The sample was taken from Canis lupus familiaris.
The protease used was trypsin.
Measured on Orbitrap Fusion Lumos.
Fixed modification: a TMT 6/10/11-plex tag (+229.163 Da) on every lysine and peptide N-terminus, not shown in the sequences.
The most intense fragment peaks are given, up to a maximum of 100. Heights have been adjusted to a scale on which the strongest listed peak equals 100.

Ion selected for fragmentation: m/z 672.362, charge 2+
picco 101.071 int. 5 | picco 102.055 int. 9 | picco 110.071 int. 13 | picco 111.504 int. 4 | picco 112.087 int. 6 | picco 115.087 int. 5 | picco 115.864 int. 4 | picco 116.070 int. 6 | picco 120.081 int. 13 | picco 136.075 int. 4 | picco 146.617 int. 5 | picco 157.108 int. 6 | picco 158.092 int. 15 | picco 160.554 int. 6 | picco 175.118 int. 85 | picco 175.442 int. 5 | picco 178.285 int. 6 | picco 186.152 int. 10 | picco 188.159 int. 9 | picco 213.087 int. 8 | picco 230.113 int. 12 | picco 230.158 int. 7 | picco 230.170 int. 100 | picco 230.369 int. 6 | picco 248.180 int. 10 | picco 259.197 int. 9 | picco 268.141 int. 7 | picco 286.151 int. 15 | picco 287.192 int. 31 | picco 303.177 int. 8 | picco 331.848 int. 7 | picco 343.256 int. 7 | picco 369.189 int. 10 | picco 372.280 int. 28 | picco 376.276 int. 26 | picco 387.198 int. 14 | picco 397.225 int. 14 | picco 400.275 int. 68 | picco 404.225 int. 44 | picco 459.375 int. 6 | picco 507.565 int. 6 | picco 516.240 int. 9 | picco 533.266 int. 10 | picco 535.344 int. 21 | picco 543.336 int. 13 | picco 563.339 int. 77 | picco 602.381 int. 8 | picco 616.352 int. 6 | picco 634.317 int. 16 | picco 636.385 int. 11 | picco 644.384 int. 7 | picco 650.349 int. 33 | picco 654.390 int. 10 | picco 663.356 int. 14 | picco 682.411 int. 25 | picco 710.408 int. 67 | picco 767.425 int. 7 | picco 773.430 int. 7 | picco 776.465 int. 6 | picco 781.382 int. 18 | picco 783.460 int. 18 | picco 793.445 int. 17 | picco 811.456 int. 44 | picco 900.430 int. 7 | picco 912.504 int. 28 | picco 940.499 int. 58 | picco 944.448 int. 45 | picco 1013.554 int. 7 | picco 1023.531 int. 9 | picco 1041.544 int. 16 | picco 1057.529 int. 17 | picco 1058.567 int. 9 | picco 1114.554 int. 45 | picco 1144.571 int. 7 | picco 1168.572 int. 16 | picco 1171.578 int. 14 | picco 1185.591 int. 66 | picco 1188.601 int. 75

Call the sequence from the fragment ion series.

From precursor m/z 672.362 and charge 2+, the neutral mass comes to 1342.709 Da.

Reading the y ions from the C-terminus, with water plus a proton (19.018) as the start:
y1 175.118: +156.100 = R
y2 303.177: +128.059 = Q
y3 404.225: +101.048 = T
y4 533.266: +129.041 = E
y5 634.317: +101.051 = T
y6 781.382: +147.065 = F
y7 944.448: +163.066 = Y
y8 1057.529: +113.081 = L/I
Subtract the last y ion from the whole peptide (MH+): 286.19 = G with the terminal +229.16

Stepping through the b ions from the N-terminus, beginning from a proton (1.007):
b1 287.192: +286.185 = G with the terminal +229.16
b2 400.275: +113.083 = L/I
b3 563.339: +163.064 = Y
b4 710.408: +147.069 = F
b5 811.456: +101.048 = T
b6 940.499: +129.043 = E
b7 1041.544: +101.045 = T
The gap from the last b ion to the whole peptide (MH+, less water) is 284.16, which corresponds to a mass that would fit Q + R

Match = GLYFTETQR, mass (calc.) = 1342.708 Da. Note that the steps do not separate L from I.

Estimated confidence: secure
Peaks accounted for: {"imm(Q)": 101.071, "imm(E)": 102.055, "imm(R-NH3)": 112.087, "imm(F)": 120.081, "imm(Y)": 136.075, "y1-H2O": 157.108, "y1-NH3": 158.092, "y1": 175.118, "int TQ": 230.113, "whole tag": 230.170, "a1": 259.197, "y2-NH3": 286.151, "b1": 287.192, "y2": 303.177, "a2": 372.280, "y3-NH3": 387.198, "b2": 400.275, "y3": 404.225, "y4-NH3": 516.240, "y4": 533.266, "a3": 535.344, "b3": 563.339, "y5": 634.317, "parent-H2O²⁺": 663.356, "a4": 682.411, "b4": 710.408, "y6": 781.382, "a5": 783.460, "b5-H2O": 793.445, "b5": 811.456, "a6": 912.504, "b6": 940.499, "y7": 944.448, "a7": 1013.554, "b7-H2O": 1023.531, "b7": 1041.544, "y8": 1057.529}